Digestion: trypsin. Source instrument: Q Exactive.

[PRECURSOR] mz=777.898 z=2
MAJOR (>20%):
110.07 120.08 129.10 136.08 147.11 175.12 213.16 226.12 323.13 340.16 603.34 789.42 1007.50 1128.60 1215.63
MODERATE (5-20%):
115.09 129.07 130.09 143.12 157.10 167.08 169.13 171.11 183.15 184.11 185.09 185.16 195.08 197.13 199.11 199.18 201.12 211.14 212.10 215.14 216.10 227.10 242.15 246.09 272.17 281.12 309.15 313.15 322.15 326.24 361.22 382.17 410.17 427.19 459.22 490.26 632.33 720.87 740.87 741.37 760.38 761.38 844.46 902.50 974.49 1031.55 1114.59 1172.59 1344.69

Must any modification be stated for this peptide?
The answer is no.

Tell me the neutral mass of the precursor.
M = (m/z − 1.00728) × 2 = 1553.781 Da.

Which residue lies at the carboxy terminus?
Arginine, symbol R.

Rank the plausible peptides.
NPQSPELWLESVR, secure, 99%

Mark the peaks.
* 175.12 = y1
* 184.11 = a2
* 195.08 = b2-NH3
* 212.10 = b2
* 313.15 = int PQS
* 322.15 = b3-H2O
* 323.13 = b3-NH3
* 340.16 = b3
* 361.22 = y3
* 410.17 = b4-NH3
* 427.19 = b4
* 490.26 = y4
* 603.34 = y5
* 720.87 = y12^2
* 789.42 = y6
* 902.50 = y7
* 1031.55 = y8
* 1128.60 = y9
* 1215.63 = y10

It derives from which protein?
Pre-mRNA-processing factor 6 (PRPF6, A0A671WGW6), residues 801 to 813.

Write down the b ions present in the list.
b2, b3 and b4.

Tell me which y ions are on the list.
y1, y3, y4, y5, y6, y7, y8, y9, y10 and y12.